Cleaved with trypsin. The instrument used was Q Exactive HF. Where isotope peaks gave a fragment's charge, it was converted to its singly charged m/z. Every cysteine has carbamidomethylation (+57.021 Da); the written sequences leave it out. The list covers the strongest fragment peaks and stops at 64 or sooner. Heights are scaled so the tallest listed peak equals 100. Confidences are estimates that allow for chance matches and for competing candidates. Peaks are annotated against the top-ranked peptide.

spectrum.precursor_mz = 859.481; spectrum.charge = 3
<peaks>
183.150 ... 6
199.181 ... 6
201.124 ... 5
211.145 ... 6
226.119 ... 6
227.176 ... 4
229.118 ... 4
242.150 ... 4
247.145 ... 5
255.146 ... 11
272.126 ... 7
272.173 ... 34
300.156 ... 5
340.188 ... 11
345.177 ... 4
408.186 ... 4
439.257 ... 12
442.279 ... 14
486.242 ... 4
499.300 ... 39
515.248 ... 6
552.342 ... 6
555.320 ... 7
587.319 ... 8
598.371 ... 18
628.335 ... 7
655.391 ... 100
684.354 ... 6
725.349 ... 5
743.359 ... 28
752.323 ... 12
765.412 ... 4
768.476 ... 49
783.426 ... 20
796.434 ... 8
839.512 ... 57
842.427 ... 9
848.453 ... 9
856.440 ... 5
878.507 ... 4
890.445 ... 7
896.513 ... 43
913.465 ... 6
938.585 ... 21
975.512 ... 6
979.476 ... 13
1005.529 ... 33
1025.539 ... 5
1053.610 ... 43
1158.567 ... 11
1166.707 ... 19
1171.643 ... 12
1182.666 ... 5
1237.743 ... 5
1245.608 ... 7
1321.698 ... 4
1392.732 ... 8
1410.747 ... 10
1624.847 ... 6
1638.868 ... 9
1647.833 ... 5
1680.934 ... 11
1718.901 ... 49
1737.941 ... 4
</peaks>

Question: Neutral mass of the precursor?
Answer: Computed: 2575.421 Da. Method: (m/z − 1.00728) × 3.

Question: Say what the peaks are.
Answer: 272.173: y2, 442.279: y4, 499.300: y5, 598.371: y6, 655.391: y7, 768.476: y8, 839.512: y9, 938.585: y10, 1053.610: y11, 1166.707: y12, 1237.743: y13, 1680.934: y18, 345.177: b3, 555.320: b5, 684.354: b6, 783.426: b7, 896.513: b8, 1410.747: b14, 1638.868: b16, 1737.941: b17, 255.146: y2-NH3, 765.412: b7-H2O, 878.507: b8-H2O, 1321.698: b13-H2O, 1392.732: b14-H2O, 183.150: internal PI-CO, 201.124: internal EV-CO, 211.145: internal PI, 229.118: internal EV, 242.150: internal ALG, 300.156: internal ALD, 340.188: internal EPI, 439.257: internal PIEV, 515.248: internal PTGSTA, 552.342: internal PIEVI

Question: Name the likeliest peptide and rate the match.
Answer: SKEPIEVIPTGSTALDVALGVGGIPR (prob. 99%)